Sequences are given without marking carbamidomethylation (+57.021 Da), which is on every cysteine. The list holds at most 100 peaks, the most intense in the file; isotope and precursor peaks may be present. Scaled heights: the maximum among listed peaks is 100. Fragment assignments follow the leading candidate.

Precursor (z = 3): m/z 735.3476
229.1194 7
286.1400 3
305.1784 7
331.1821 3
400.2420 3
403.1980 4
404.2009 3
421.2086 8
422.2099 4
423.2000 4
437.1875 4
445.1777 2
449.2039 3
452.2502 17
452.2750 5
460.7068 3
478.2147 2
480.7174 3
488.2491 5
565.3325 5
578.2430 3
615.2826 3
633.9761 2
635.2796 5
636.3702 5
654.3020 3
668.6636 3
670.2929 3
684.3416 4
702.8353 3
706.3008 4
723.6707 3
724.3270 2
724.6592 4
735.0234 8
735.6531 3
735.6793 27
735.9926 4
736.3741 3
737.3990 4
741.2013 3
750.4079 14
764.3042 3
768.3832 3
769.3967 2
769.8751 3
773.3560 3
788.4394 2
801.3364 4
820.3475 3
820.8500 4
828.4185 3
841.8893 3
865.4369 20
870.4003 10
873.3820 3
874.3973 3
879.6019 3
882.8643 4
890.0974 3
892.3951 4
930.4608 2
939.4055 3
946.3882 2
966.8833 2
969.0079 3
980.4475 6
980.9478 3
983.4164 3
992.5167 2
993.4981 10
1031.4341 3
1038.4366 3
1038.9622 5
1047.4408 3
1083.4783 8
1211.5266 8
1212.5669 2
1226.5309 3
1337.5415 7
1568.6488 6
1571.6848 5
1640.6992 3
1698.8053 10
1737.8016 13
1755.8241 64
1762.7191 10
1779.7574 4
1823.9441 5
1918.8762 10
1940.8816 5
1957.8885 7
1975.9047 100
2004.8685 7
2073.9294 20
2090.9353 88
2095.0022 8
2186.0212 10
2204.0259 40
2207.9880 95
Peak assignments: 229.1194 [b2] | 286.1400 [b3] | 305.1784 [y3] | 421.2086 [a4] | 422.2099 [a4 M+1] | 449.2039 [b4] | 452.2502 [y4] | 488.2491 [y9-18^2] | 565.3325 [y5] | 636.3702 [y6] | 670.2929 [b11^2] | 750.4079 [y7] | 768.3832 [y13^2] | 820.3475 [b14^2] | 820.8500 [b14^2 M+1] | 865.4369 [y8] | 993.4981 [y9] | 1083.4783 [b9] | 1211.5266 [b10] | 1568.6488 [b13] | 1698.8053 [y14] | 1737.8016 [y15-18] | 1755.8241 [y15] | 1918.8762 [y16] | 1957.8885 [y17-18] | 1975.9047 [y17] | 2073.9294 [y18-17] | 2090.9353 [y18] | 2204.0259 [precursor]
Rank 1: LDGYGYREEQQDNAIFSAK 99%
Explained intensity: 56% | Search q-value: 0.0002 | Protein's organism: Escherichia coli | Termini: one end was not made by the enzyme | Order not fixed by the main ion series: R7-E9, S17-K19

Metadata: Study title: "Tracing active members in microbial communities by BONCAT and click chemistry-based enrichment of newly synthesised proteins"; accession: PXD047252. Species listed for the study: Saccharomyces cerevisiae and Escherichia coli str. K-12 substr. W3110. The sample: extract: newly synthesised protein eluate (amino acid-blocked streptavidin beads). The peptides come from proteins digested with trypsin. Acquisition was done on Bruker Daltonics timsTOF series.